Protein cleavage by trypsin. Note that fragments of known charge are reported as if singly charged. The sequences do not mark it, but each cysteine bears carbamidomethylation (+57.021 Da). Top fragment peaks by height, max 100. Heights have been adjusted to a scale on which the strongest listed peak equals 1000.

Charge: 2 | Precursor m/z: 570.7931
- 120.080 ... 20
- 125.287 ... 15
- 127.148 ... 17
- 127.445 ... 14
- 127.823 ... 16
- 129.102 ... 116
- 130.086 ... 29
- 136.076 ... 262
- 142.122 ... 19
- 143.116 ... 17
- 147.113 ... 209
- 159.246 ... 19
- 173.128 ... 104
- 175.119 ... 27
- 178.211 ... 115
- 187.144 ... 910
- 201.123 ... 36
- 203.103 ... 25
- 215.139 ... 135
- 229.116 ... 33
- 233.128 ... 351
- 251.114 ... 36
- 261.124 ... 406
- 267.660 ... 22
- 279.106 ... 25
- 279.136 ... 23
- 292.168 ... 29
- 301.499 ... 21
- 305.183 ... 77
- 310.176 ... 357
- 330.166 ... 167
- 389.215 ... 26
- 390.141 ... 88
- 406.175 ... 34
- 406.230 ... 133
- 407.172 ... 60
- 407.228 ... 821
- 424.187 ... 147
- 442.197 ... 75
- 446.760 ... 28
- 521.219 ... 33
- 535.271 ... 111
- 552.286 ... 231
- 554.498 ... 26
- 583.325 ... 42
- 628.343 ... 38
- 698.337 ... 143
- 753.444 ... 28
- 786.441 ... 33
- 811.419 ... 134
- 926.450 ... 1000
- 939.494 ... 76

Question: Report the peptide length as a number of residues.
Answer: 10 amino acid residues.

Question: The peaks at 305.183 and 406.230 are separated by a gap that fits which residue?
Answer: That is a gap of 101.047, so it matches threonine (T) (residue mass 101.048).

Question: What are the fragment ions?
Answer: y8 at 926.450 | a2 at 187.144 | Y immonium at 136.076 | y1 at 147.113 | b3 at 330.166 | y6 at 698.337 | b2 at 215.139 | y7 at 811.419 | y4 at 406.230 | y1-H2O at 129.102 | y5 at 535.271 | y3 at 305.183 | y2-NH3 at 201.123 | y1-NH3 at 130.086

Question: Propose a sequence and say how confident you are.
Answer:
1. TIDLYETSAK [99%]

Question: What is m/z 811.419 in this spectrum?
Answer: The ion observed at m/z 811.419 is y7. It represents the last 7 residues (LYETSAK), charge 1+.